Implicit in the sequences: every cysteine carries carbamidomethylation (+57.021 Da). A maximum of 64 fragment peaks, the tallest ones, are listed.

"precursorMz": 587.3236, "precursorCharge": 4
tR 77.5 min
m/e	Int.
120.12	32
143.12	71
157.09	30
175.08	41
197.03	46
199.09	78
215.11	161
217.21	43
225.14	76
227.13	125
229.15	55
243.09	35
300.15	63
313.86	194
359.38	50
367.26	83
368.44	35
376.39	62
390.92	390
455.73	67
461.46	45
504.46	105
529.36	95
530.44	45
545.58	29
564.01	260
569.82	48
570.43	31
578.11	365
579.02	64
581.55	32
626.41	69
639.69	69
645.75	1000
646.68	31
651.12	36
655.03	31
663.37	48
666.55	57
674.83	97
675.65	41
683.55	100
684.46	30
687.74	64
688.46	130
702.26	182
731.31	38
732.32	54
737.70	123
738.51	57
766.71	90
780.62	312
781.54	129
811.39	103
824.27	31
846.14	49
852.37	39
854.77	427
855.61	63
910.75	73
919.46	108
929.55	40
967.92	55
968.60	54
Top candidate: ELGLPESFVGRHPFPGPGLAIR (almost certain)
Mods: none
Calculated monoisotopic mass: 2345.2644 Da
Error: +0.4 ppm
Matched intensity: 56%
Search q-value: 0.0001
Observed mass: 2345.265 Da
Order not shown by the fragments: E1-L2, V9-R11, H12-F14, G18-L19, A20-I21
Matched peaks: 645.75 y18 3+, 854.77 y16 2+, 390.92 y8 2+, 780.62 y8, 313.86 y6 2+, 702.26 y20 3+ or b13-NH3 2+, 215.11 a2, 781.54 y8 isotope, 737.70 y14 2+, 919.46 y17 2+, 811.39 y15 2+, 683.55 y7, 529.36 y5, 626.41 y6, 300.15 b3, 359.38 y3, 530.44 y5 isotope, 175.08 y1, 243.09 b2, 581.55 y11 2+, 120.12 imm. F, 684.46 y7 isotope

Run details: Species of origin: Methylorubrum extorquens PA1. Proteolysis was carried out with trypsin. Which instrument and fragmentation? Orbitrap Fusion and HCD. Fragments were measured at unit resolution, so match them within 0.5 m/z.